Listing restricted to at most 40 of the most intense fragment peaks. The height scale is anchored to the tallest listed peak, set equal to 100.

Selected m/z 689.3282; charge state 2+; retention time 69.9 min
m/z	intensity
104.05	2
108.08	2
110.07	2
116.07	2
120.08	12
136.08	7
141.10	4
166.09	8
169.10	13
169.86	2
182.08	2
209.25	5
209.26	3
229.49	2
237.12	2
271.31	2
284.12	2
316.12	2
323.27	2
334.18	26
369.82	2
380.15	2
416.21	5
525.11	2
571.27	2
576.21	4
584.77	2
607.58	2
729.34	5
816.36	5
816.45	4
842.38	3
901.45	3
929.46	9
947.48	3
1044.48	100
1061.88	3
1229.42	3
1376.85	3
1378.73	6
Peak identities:
y_1 +F: 166.09
y_2 +A: 237.12
y_3 +P: 334.18
b_3 +RQM: 416.21
b_6 +PSE: 729.34
b_7 +S: 816.36
b_8 +L: 929.46
b_9 +D: 1044.48
b_10^2 +P: 571.27
a_8: 901.45
int(PA-CO): 141.10
int(PA): 169.10
int(DPA): 284.12
M immonium: 104.05
F immonium: 120.08
Plausible peptides:
#1 RQMPSESLDPAF [99%]
Formula: C59H92N16O20S | Matched intensity: 73% | From protein: BRISC complex subunit Abraxas 2 (ABRAXAS2, Q15018) | Position in protein: 268-279 | Organism: Homo sapiens | Stretches of unproven order: R1-M3, P4-E6

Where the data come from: Sample: Homo sapiens. Measurement was carried out with no protease digestion. What were the spectra measured on? Q Exactive HF.